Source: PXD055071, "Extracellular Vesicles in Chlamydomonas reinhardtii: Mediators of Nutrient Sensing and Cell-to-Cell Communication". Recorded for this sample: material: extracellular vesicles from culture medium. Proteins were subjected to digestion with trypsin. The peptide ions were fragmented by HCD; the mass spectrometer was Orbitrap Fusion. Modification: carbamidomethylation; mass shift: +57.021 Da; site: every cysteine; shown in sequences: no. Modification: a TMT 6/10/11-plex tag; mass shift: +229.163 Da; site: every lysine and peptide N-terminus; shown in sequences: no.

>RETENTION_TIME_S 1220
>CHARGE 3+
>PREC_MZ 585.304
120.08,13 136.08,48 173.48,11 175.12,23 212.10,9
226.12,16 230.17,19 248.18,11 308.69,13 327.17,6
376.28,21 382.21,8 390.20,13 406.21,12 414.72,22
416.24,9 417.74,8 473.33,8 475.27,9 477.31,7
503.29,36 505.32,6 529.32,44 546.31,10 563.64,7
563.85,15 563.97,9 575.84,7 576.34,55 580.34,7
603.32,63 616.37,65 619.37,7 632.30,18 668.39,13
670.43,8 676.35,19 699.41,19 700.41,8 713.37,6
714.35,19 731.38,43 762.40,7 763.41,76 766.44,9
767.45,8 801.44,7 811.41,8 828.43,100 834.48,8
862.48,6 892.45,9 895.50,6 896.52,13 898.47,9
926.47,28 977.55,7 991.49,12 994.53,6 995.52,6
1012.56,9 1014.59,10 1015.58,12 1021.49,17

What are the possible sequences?
CLLM[Oxidation]YPQGASNVR, firm

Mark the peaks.
175.12: y1, 475.27: y4, 603.32: y6, 731.38: y7, 828.43: y8, 414.72: y8++, 991.49: y9, 390.20: b1, 503.29: b2, 616.37: b3, 763.41: b4, 926.47: b5, 713.37: y7-H2O, 714.35: y7-NH3, 811.41: y8-NH3, 406.21: y8-NH3++, 898.47: a5, 563.97: precursor-CH4SO+++, 226.12: internal-PQ, 136.08: Y immonium, 230.17: cleaved tag